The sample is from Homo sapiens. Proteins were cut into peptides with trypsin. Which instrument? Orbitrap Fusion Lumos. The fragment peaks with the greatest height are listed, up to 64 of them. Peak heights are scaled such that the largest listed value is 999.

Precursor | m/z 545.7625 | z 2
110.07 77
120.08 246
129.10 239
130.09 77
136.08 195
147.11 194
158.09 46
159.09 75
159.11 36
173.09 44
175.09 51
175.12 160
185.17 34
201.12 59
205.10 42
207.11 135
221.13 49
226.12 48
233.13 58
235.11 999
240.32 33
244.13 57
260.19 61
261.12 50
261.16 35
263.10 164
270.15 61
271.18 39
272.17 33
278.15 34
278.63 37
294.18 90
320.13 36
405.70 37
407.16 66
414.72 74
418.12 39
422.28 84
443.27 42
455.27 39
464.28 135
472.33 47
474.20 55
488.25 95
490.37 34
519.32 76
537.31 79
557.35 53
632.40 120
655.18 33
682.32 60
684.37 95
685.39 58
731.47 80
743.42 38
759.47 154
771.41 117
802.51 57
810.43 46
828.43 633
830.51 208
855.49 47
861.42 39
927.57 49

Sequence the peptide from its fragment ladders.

The precursor m/z of 545.7625 at charge 2+ translates to a neutral mass of 1089.510 Da.

Reading the y ions from the C-terminus, with water plus a proton (19.018) as the start:
y1 147.11: +128.09 = K
y2 294.18: +147.07 = F
y3 422.28: +128.10 = K
y4 537.31: +115.03 = D
y5 684.37: +147.06 = F
y6 771.41: +87.04 = S
y7 828.43: +57.02 = G
Last y ion to MH+: 262.09 = a gap that may be D + F, or M + M (this step gives no order)

Take a proton (1.007) as the start and read the b series from the N-terminus:
b2 263.10: +262.09 = a gap that may be D + F, or M + M (this step gives no order)
b3 320.13: +57.03 = G
b4 407.16: +87.03 = S

The steps fix {262.09}GSFDKFK, where a mass stands for residues that they leave open.

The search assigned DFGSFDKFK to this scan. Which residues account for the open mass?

The gap of 262.09 is DF, calculated 262.095.
Peptide mass: 1089.513 Da (calculated).

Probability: 99%
What each peak is: 147.11 -> y1 | 294.18 -> y2 | 422.28 -> y3 | 537.31 -> y4 | 684.37 -> y5 | 771.41 -> y6 | 828.43 -> y7 | 414.72 -> y7++ | 488.25 -> y8++ | 263.10 -> b2 | 320.13 -> b3 | 407.16 -> b4 | 129.10 -> y1-H2O | 130.09 -> y1-NH3 | 810.43 -> y7-H2O | 405.70 -> y7-H2O++ | 235.11 -> a2 | 205.10 -> FG internal | 244.13 -> DK internal | 120.08 -> F immonium